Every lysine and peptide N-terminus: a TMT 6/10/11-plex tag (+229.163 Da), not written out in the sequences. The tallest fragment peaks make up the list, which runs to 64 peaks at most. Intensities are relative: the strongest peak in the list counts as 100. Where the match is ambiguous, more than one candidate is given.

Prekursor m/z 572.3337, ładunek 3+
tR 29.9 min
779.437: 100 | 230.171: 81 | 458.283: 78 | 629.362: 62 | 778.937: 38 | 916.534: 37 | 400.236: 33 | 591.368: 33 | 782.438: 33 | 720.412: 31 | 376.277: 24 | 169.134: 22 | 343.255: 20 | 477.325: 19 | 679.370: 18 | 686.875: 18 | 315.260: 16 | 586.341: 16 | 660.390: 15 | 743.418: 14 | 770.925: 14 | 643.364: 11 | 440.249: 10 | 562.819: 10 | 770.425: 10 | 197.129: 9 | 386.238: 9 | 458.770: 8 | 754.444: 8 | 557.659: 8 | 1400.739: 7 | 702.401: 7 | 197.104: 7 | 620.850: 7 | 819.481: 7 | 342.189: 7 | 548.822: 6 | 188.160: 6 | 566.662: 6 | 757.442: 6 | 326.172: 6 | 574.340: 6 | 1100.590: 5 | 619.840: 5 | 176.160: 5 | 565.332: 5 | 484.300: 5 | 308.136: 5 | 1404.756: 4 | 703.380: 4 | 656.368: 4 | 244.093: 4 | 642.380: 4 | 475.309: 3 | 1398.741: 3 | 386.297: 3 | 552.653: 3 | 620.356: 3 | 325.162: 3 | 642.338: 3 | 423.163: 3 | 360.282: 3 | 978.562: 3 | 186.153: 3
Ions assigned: y1+ (376.277), y2+ (477.325), y3+ (591.368), y4+ (720.412), y5+ (819.481), y6+ (916.534), y6++ (458.770), y8++ (565.332), y9++ (629.362), y10++ (686.875), b1+ (343.255), b2+ (458.283), b3+ (586.341), b4+ (643.364), b5++ (400.236), b8++ (562.819), b9++ (619.840), y3-NH3+ (574.340), y4-H2O+ (702.401), y4-NH3+ (703.380), y9-H2O++ (620.356), y9-NH3++ (620.850), b5-NH3+ (782.438), b6-NH3++ (440.249), b7-NH3+ (978.562), a1+ (315.260), p-NH3+++ (566.662), int. PV-CO (169.134), int. PV (197.129), int. DQ (244.093), int. PVE (326.172), int. QGR (342.189), cleaved tag (230.171)
Putative peptide: IDQGRPVENTK
Assignment confidence: 99%
Other possibilities: none in contention
Modified residues: only the fixed ones
Elemental formula: C68[13C]8H129N19[15N]2O23
Precursor error: +0.8 ppm
Intensity explained: 66%
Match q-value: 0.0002
Measured neutral mass: 1713.979 Da
Residues whose order the peaks leave open: none

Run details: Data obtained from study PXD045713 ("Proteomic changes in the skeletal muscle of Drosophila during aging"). The analysed material came from Drosophila melanogaster. The protein sample was treated with trypsin for digestion. The mass spectrometer used was Orbitrap Fusion, with HCD as the fragmentation method.